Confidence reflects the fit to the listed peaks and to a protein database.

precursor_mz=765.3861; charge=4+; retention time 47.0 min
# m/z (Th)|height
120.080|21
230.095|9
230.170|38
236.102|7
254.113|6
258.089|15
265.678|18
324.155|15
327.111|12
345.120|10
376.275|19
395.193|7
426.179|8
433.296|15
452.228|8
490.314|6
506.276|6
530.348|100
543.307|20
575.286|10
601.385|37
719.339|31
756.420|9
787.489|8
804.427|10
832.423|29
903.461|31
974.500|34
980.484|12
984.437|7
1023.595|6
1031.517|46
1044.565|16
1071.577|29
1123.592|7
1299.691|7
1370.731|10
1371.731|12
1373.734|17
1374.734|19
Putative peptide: [TMT6plex]-TEDSGLAAGPPEAAGENFAPC[Carbamidomethyl]SVAPGK[TMT6plex] - high
PTMs: a TMT 6/10/11-plex tag on the N-terminus, carbamidomethylation on C21 and a TMT 6/10/11-plex tag on K27; Matched intensity: 73%; Source protein: FLYWCH family member 2 (FLYWCH2, Q96CP2); Protein positions: 112-138; Protein's organism: Homo sapiens; Precursor neutral mass: 3057.515 Da; Residues the ladder does not order: T1-D3, S4-G5, P10-A19, P20-C21, S22-V23
Annotated peaks:
mz,ion
120.080,Imm-F
230.095,int PC[Carbamidomethyl]-CO
230.170,tag ion
258.089,int PC[Carbamidomethyl]
265.678,y3++
324.155,int PPE
327.111,int PC[Carbamidomethyl]S-H2O
345.120,int PC[Carbamidomethyl]S
376.275,y1
395.193,int PPEA
433.296,y2
530.348,y3
575.286,b3
601.385,y4
719.339,b5
787.489,y6
804.427,a6
832.423,b6
903.461,b7
974.500,b8
1031.517,b9
1044.565,y8

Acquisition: The sample was obtained from Homo sapiens. The digest was prepared with trypsin. Instrument: Orbitrap Fusion; fragmentation: HCD.